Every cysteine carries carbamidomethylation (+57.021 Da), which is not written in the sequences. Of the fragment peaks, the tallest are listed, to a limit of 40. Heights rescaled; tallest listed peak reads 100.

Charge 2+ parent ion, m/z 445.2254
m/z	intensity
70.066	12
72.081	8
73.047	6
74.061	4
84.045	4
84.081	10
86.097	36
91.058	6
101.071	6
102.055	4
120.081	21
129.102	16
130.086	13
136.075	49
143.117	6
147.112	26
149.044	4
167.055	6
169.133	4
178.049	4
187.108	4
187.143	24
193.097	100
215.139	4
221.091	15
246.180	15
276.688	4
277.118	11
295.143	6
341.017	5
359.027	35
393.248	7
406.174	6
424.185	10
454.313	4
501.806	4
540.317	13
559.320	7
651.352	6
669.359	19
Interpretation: GYEFFVK (confidence 99%)
Chemical formula: C45H60N8O11 | Explained intensity: 66% | From protein: Alanine--glyoxylate aminotransferase (103316660, A0A7M7M6E8) | Location: 307-313 | Measured neutral mass: 888.436 Da | Residues the ladder does not order: G1-Y2
Fragment annotation: 72.08 imm(V), 84.05 imm(E-H2O), 84.08 imm(K-NH3), 102.06 imm(E), 120.08 imm(F), 129.10 y1-H2O, 130.09 y1-NH3, 136.08 imm(Y), 147.11 y1, 193.10 a2, 221.09 b2, 246.18 y2, 277.12 int. EF, 295.14 int. FF, 393.25 y3, 406.17 int. EFF-H2O, 424.19 int. EFF, 540.32 y4, 651.35 y5-H2O, 669.36 y5

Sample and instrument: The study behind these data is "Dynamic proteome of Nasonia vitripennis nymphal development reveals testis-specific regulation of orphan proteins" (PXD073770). The sample was prepared from Nasonia vitripennis. Protease used: trypsin. The data come from Q Exactive HF.